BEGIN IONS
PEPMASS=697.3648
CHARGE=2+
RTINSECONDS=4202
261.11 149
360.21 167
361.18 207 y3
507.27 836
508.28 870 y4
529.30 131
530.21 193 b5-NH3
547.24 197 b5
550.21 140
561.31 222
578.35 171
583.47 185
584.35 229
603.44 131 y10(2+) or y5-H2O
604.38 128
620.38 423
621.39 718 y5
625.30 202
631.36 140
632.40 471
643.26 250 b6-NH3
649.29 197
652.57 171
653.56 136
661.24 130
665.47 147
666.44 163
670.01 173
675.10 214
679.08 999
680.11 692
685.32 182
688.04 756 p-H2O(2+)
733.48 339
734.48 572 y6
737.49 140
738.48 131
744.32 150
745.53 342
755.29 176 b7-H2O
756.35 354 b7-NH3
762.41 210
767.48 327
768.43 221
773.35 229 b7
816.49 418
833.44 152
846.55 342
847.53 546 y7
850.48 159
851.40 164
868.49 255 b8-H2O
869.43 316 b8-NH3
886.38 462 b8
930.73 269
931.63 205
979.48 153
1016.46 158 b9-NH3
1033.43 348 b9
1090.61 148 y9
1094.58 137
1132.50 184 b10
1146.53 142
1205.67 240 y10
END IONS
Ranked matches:
#1 STDNELLLFVN(deam)K (0.98)
Calculated mass: 1392.7137 Da; Backbone bonds with an ion: 8 of 11; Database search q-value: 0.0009; Precursor neutral mass: 1392.715 Da

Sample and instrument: The protease here was trypsin. Data were collected with CID fragmentation on LTQ Orbitrap Velos. The fragment scans are low resolution (about ±0.5 m/z).